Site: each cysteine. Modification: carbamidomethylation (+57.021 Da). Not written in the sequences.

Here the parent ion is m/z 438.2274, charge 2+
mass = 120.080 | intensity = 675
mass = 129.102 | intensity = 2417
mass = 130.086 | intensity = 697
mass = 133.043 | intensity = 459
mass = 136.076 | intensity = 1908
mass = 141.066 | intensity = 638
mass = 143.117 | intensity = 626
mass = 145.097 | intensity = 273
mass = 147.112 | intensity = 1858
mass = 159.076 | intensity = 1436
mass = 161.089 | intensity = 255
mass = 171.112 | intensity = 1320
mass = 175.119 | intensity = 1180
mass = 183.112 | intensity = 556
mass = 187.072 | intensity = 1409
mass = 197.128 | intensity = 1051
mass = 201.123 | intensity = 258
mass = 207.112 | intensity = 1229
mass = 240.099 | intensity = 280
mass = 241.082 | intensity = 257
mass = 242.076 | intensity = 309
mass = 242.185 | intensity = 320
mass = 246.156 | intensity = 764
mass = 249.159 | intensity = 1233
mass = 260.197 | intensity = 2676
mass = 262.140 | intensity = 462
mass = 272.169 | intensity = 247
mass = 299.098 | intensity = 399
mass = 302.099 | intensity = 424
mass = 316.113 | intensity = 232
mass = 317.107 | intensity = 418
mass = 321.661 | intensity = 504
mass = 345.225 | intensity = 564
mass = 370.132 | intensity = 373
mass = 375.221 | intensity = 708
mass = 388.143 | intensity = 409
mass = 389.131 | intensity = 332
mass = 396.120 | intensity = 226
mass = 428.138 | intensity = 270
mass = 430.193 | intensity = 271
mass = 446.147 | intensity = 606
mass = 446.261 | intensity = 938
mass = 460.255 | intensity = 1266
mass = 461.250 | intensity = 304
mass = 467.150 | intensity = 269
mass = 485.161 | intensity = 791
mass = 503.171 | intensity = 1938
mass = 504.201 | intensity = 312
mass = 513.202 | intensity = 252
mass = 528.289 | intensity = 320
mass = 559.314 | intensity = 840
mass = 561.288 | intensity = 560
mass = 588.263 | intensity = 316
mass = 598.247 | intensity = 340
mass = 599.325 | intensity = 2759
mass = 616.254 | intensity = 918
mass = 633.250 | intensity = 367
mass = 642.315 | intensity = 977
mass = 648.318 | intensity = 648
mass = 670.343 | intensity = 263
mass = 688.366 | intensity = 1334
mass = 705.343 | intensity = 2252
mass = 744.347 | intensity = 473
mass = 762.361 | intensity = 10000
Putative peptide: IGGSDADIK
Probability: 99%
Modified residues: none; Elemental formula: C36H62N10O15; Monoisotopic mass: 874.4396 Da; Mass error: +0.7 ppm; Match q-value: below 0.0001; Source protein: Complement C1s subcomponent (C1S, P09871); Protein positions: 439-447
Assigned peaks:
- y8, 762.361
- y2, 260.197
- y1-H2O, 129.102
- y7, 705.343
- y1, 147.112
- internal DA-CO, 159.076
- internal DA, 187.072
- b2, 171.112
- y4, 446.261
- b7, 616.254
- y3, 375.221
- y1-NH3, 130.086
- y6, 648.318
- a2, 143.117
- y5, 561.288
- y8-H2O, 744.347
- internal DAD, 302.099
- internal GGSD, 317.107
- b7-H2O, 598.247
- internal SDAD, 389.131
- y2-H2O, 242.185
- a7, 588.263
- b5, 430.193

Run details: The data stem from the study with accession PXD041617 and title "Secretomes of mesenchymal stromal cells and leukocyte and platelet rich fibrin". Organism of origin: Homo sapiens. Sample details: material: L-PRF conditioned medium; extract: conditioned medium, 3 kDa ultrafiltration. Cleaved with trypsin. Acquisition details: instrument LTQ Orbitrap Elite, fragmentation HCD.